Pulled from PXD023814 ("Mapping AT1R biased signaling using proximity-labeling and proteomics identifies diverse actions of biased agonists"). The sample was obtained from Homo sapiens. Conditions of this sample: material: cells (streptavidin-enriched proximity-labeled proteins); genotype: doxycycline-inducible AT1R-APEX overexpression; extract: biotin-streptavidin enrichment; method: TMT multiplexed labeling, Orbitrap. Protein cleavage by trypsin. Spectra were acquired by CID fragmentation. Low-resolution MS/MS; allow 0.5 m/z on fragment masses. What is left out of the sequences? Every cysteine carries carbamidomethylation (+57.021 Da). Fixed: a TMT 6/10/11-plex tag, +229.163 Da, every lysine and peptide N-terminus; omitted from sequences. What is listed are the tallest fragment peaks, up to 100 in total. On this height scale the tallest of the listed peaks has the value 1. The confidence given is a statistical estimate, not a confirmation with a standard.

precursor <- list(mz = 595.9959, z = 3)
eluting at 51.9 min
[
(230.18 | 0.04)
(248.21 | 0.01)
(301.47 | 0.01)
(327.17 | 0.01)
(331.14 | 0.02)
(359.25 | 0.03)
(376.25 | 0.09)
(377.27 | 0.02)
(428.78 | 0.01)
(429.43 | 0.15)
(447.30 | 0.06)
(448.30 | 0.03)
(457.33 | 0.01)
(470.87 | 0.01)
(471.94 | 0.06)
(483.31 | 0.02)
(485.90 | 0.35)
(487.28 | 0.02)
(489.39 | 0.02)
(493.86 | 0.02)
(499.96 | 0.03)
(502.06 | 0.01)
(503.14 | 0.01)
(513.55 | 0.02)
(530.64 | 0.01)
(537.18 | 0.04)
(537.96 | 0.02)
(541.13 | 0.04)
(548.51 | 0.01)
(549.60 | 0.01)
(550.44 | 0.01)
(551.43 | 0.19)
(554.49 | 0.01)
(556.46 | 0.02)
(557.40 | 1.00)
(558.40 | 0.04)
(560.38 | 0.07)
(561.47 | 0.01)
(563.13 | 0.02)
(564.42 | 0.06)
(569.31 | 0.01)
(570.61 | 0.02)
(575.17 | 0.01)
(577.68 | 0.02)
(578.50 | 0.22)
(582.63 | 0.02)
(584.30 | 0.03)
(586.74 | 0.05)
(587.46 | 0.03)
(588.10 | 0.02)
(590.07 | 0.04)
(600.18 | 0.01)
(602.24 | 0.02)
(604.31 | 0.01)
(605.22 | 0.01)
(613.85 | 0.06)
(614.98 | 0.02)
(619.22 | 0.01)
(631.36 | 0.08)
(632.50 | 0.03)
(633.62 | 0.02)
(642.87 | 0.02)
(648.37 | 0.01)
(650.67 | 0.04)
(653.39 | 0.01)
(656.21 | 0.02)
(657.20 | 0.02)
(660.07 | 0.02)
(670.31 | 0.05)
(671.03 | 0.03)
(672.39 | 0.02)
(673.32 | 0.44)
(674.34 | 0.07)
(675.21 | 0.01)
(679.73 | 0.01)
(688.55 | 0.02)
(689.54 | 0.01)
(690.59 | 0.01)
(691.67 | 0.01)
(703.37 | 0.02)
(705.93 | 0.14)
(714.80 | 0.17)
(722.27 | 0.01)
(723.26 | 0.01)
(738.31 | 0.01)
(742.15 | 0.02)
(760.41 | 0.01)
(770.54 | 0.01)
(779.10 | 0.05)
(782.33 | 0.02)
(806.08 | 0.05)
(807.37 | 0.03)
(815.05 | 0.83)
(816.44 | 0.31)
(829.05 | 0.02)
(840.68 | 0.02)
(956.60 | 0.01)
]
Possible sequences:
- EQADFAIEALAK + a sodium ion in place of a proton (+21.982 Da) (site open) (65%)
- EQADFALEALAK with a sodium ion in place of a proton (+21.982 Da); the site is not settled (25%)
Precursor neutral mass: 1784.966 Da
Annotation (best match):
| m/z | ion |
|---|---|
| 557.40 | y8 2+ |
| 673.32 | b4 |
| 578.50 | b8 2+ |
| 714.80 | y11 2+ |
| 429.43 | y2-H2O |
| 376.25 | y1 |
| 631.36 | y4 |
| 674.34 | b4 isotope |
| 560.38 | y3 |
| 613.85 | b9 2+ |
| 447.30 | y2 |
| 670.31 | b10 2+ |
| 632.50 | y4 isotope |
| 487.28 | b2 |
| 377.27 | y1 isotope |
| 561.47 | y3 isotope |